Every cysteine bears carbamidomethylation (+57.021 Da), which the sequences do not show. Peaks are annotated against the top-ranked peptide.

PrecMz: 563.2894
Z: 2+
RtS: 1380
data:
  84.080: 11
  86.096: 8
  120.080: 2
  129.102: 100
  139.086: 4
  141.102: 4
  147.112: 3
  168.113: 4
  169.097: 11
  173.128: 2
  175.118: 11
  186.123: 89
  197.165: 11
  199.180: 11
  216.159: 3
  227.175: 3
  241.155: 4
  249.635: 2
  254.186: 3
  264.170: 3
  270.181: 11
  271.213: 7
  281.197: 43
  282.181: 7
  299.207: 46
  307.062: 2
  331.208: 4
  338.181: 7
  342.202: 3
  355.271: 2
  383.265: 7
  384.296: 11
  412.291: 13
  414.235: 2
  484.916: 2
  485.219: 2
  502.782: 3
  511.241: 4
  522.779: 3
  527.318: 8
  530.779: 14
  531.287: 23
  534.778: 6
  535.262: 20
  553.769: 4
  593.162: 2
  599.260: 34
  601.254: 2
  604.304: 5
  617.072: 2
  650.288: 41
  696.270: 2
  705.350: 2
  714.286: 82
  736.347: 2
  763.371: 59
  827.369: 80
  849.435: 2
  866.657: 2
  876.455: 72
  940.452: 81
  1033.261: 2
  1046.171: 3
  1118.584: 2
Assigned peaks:
175.118,y1
338.181,y2
485.219,y3
599.260,y4
714.286,y5
827.369,y6
940.452,y7
534.778,y8^2
186.123,b2
299.207,b3
412.291,b4
527.318,b5
535.262,y4-CH4SO
650.288,y5-CH4SO
696.270,y5-H2O
763.371,y6-CH4SO
876.455,y7-CH4SO
502.782,y8-CH4SO^2
168.113,b2-H2O
169.097,b2-NH3
281.197,b3-H2O
282.181,b3-NH3
271.213,a3
384.296,a4
531.287,p-CH4SO^2
199.180,int. LI-CO
227.175,int. LI
342.202,int. LID
355.271,int. KLI
84.080,imm K-NH3
86.096,imm L/I
Proposed sequence: GKLIDNM(ox)YR, probability 0.99
Mods: oxidation on M7
Calculated monoisotopic mass: 1124.5648 Da

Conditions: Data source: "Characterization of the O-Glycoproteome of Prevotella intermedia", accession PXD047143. The sample was prepared from Prevotella intermedia ATCC 25611 = DSM 20706. Enzyme: trypsin. The mass spectrometer was Orbitrap Fusion Lumos.